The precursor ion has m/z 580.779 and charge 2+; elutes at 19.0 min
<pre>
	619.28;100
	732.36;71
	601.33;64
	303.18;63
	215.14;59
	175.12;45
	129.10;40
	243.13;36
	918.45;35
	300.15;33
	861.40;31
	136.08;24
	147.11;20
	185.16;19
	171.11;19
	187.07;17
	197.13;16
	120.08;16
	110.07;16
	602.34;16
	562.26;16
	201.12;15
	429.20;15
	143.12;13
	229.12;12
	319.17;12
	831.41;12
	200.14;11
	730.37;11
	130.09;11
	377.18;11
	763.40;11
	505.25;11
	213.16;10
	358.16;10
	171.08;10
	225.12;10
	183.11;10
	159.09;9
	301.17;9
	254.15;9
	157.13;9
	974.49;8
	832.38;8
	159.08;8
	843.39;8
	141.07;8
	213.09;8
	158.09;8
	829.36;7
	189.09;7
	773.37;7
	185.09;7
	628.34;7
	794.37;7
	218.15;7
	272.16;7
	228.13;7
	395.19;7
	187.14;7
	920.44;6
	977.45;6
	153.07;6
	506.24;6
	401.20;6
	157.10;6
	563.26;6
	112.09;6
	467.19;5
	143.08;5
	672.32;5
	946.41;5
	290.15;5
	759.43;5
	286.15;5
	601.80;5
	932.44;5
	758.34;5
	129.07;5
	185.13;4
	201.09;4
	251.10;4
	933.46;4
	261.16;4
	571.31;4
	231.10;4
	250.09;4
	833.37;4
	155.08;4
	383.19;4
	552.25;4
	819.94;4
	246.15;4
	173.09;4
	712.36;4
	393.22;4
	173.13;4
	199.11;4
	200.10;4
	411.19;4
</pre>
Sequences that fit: {"ADLELGGSDQR": "99%"}
Elemental formula: C46H77N15O20
Calculated mass: 1159.5469 Da
Cleavages seen: 7 of 10
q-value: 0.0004
Precursor neutral mass: 1159.543 Da
Matched peaks:
619.28,y6
732.36,y7
303.18,y2
175.12,y1
300.15,b3
861.40,y8
187.07,b2
562.26,y5
429.20,b4
358.16,int. DLE
974.49,y9
159.08,a2
843.39,y8-18
158.09,y1-17
272.16,a3
228.13,int. LGG
401.20,a4
112.09,imm R-17
286.15,y2-17
411.19,b4-18

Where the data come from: Experimental condition: organism: human gut metagenome; material: feces (ex vivo cultured gut microbiota). Cleaved with trypsin. MS/MS on Orbitrap Exploris 480, fragmentation by HCD.